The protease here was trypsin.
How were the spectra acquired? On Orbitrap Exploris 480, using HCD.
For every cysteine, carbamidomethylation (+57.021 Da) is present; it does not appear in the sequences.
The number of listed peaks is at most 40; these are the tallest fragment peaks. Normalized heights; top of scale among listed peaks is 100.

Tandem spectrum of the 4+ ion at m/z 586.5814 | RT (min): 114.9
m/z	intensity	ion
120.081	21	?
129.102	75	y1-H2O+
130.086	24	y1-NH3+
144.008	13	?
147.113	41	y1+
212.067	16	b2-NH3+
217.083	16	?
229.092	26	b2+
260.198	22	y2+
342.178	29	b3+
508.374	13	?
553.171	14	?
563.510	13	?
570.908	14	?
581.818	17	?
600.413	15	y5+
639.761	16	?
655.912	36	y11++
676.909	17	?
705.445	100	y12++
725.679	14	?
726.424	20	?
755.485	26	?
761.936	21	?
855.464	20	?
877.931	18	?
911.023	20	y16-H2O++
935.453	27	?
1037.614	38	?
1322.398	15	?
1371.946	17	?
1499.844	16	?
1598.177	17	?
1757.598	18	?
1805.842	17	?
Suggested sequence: NNIYDNTVVLNRDVLLNILK
Certainty: highly likely
Modifications: none; Molecular formula: C104H175N29O32; Share of listed intensity explained: 48%; Bond coverage: 7 of 19; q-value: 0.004; Neutral mass: 2342.296 Da